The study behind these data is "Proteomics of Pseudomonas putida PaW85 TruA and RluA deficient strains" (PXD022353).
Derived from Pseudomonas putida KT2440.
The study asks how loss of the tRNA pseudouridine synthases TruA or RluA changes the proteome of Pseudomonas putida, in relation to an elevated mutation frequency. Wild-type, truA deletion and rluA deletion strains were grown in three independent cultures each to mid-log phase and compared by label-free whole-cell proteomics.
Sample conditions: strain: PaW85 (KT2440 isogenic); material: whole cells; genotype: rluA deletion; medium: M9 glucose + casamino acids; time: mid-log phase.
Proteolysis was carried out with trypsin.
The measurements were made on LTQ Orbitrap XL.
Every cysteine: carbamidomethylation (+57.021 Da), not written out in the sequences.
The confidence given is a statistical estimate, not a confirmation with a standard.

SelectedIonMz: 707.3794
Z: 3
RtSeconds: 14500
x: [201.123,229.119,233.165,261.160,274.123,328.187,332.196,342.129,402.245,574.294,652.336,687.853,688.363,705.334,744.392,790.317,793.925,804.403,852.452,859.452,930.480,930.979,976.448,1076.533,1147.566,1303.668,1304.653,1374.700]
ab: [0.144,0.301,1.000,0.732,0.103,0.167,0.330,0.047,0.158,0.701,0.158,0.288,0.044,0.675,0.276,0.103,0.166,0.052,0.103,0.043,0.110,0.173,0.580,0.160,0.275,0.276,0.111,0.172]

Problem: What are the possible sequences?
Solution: LFAAMVLAGVASHSFAADTIK (prob. 99%)

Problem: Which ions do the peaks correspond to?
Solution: 233.165 (a2), 261.160 (b2), 274.123 (int. AAM), 332.196 (b3), 574.294 (y11^2), 652.336 (y13^2), 687.853 (y14^2), 744.392 (y15^2), 793.925 (y16^2), 852.452 (y8), 859.452 (y17^2), 930.480 (y19^2), 930.979 (b19^2), 1076.533 (y10), 1147.566 (y11), 1303.668 (y13), 1374.700 (y14)
Likely also present: VEVVTPEDYLGDVMGDLNR, 3+, precursor 707.68. Ions: 229.119 (b2), 328.187 (b3), 402.245 (y3), 705.334 (y6), 804.403 (y7), 976.448 (y9)